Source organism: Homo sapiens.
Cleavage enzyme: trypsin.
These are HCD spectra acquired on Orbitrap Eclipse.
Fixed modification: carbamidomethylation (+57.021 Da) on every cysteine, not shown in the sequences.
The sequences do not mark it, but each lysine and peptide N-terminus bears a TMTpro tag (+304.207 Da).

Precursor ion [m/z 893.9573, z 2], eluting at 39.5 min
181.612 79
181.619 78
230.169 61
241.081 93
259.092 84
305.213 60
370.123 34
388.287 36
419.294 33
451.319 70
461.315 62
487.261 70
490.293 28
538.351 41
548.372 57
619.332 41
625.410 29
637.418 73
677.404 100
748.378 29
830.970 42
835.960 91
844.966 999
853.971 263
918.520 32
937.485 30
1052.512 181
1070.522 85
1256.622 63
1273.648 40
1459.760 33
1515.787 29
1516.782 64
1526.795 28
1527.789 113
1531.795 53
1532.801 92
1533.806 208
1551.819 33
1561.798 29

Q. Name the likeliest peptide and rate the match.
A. RFS(+79.97)MEDVSK - 0.99

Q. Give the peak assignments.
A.
precursor-H3PO4(2+) 844.966
b6-H3PO4 1052.512
b3-H3PO4 677.404
y3 637.418
y1 451.319
b1 461.315
tag ion 305.213
y2 538.351
b5-H3PO4 937.485

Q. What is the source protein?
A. Cyclin-dependent kinase 18 (CDK18, Q07002), residues 87 to 95.

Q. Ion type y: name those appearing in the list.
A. y1, y2 and y3.

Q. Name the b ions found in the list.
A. b1.

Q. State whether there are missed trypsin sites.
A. Missed sites: 1, after R1.